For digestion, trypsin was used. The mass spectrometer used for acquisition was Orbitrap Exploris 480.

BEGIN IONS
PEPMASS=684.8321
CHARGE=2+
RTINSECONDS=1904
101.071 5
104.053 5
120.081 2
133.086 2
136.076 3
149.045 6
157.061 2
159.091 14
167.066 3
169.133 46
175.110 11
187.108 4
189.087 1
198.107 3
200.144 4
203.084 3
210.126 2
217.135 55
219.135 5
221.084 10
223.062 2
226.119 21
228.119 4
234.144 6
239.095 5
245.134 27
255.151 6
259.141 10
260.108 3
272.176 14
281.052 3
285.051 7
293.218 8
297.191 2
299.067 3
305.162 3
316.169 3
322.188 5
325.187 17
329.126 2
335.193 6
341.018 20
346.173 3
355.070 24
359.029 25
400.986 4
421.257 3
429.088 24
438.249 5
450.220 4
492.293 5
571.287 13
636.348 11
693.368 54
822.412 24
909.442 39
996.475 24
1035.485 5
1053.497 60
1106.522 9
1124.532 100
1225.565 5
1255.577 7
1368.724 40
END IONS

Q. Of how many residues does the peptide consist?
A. The peptide is 14 residues long.

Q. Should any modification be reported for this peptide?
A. Modifications to report: none.

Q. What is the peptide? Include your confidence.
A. LMAGSSEGGSAVFR (99%)

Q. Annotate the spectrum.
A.
104.053: Imm-M
120.081: Imm-F
203.084: int(MA)
217.135: a2
245.134: b2
260.108: int(MAG)
305.162: y2-NH3
316.169: b3
322.188: y2
421.257: y3
492.293: y4
636.348: y6
693.368: y7
822.412: y8
909.442: y9
996.475: y10
1035.485: y11-H2O
1053.497: y11
1106.522: y12-H2O
1124.532: y12
1255.577: y13

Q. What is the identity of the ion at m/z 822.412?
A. The signal at m/z 822.412 corresponds to y8, namely the last 8 residues (EGGSAVFR), charge 1+.

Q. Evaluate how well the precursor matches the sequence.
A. Referenced to the computed m/z of 684.8325, the error is -0.5 ppm.